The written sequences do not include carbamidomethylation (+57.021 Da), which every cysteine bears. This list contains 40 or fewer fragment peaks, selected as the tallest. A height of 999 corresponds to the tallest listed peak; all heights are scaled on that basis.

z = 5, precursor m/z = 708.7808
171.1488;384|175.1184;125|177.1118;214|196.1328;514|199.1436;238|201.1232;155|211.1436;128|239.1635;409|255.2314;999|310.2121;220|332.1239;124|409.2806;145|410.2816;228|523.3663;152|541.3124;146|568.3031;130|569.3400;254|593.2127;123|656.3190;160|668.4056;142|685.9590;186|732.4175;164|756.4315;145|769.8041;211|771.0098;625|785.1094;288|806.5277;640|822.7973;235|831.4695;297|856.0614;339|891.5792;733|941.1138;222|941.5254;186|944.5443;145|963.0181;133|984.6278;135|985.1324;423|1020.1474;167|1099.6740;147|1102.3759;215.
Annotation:
  685.9590 y12(2+)
  771.0098 y14(2+) +GL
  806.5277 y15(2+) +A
  856.0614 y16(2+) +V
  891.5792 y17(2+) +A
  941.1138 y18(2+) +V
  984.6278 y19(2+) +S
  1020.1474 y20(2+) +A
  1102.3759 b9
  332.1239 b3-H2O
Match: DSFCTFNDDIQGTASVAVAGLLASLKIKKTQLK (prob. 90%)
Modifications: only the fixed ones | Precursor error: -0.8 ppm | Intensity explained: 32% | Neutral mass: 3538.868 Da | Order not fixed by the main ion series: D1-D9, I10-T13, G20-L21, L22-K33

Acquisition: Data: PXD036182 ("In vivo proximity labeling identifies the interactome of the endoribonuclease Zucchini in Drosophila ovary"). Sample source (organism): Drosophila melanogaster. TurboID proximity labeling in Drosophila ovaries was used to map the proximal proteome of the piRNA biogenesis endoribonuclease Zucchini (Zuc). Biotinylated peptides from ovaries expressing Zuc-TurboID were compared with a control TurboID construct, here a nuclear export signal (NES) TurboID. Digestion was done with trypsin. Instrument: Orbitrap Eclipse; fragmentation: HCD.